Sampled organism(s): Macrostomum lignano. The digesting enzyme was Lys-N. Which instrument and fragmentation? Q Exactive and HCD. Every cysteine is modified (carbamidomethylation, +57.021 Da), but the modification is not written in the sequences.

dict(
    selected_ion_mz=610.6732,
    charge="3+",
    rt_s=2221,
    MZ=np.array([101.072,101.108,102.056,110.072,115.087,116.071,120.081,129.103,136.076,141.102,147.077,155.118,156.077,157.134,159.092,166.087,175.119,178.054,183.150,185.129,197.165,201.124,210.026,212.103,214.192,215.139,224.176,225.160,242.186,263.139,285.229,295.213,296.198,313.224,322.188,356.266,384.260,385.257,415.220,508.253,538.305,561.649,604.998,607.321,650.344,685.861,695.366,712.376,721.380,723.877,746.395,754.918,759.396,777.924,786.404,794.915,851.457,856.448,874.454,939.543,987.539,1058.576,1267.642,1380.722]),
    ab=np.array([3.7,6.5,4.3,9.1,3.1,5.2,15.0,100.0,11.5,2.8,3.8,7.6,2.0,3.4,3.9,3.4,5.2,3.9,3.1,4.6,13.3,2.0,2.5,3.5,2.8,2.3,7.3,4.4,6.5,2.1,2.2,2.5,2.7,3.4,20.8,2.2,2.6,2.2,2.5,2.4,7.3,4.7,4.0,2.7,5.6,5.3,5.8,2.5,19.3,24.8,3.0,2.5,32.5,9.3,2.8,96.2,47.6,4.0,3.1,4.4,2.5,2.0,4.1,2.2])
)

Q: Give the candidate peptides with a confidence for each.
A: KLAAGGQEALQRVADRF (very high)

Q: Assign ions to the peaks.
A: 101.072: Imm-Q; 101.108: a1; 102.056: Imm-E; 120.081: Imm-F; 157.134: int. LA-CO; 166.087: y1; 185.129: int. LA; 214.192: a2; 224.176: b2-H2O; 225.160: b2-NH3; 242.186: b2; 285.229: a3; 295.213: b3-H2O; 296.198: b3-NH3; 313.224: b3; 322.188: y2; 356.266: a4; 384.260: b4; 508.253: y4; 538.305: y9(2+); 604.998: parent-NH3(3+); 607.321: y5; 695.366: y12(2+); 723.877: y13(2+); 746.395: y6-NH3; 754.918: b15(2+); 759.396: y14(2+); 786.404: y15-NH3(2+); 794.915: y15(2+); 851.457: y16(2+); 874.454: y7-NH3; 987.539: y8-NH3; 1058.576: y9-NH3

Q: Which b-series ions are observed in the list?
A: b2, b3, b4 and b15.

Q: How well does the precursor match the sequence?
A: Expected m/z 610.6709; deviation +3.8 ppm.

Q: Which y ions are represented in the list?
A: y1, y2, y4, y5, y9, y12, y13, y14, y15 and y16.

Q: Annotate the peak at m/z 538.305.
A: Ion: y9(2+). m/z: 538.305. Corresponds to the last 9 residues (ALQRVADRF), charge 2+.